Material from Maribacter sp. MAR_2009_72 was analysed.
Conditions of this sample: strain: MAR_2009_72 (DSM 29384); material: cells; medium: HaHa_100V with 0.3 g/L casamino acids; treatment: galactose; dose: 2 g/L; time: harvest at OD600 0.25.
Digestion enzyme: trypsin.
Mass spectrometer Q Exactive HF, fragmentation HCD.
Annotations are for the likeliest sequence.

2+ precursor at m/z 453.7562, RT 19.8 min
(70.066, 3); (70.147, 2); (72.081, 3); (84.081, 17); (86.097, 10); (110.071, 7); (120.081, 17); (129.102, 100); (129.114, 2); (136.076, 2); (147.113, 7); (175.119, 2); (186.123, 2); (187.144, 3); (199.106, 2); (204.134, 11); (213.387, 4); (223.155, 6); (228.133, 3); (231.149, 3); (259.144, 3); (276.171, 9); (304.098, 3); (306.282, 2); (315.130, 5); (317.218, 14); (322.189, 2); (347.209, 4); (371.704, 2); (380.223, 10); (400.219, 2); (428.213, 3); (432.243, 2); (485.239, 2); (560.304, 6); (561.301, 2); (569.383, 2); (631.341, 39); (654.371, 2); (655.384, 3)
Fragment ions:
y(1) +K 147.113
y(2) +G 204.134
y(3) +L 317.218
y(4) +D 432.243
y(6) +GA 560.304
y(7) +A 631.341
y(8)^2 +K 380.223
b(2) +FK 276.171
b(3) +A 347.209
y(1)-18 129.102
y(2)-18 186.123
b(2)-17 259.144
int AGAD 315.130
K-17 immonium 84.081
L/I immonium 86.097
F immonium 120.081
Leading candidate: FKAGADLGK
Posterior probability: 0.99
Modified residues: none
Molecular formula: C41H67N11O12
Calculated monoisotopic mass: 905.4971 Da
Mass error: +0.9 ppm
Explained intensity: 79%
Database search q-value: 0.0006
From protein: DNA-binding protein HU-beta (SAMN05192540_2874, A0A1H4RI68)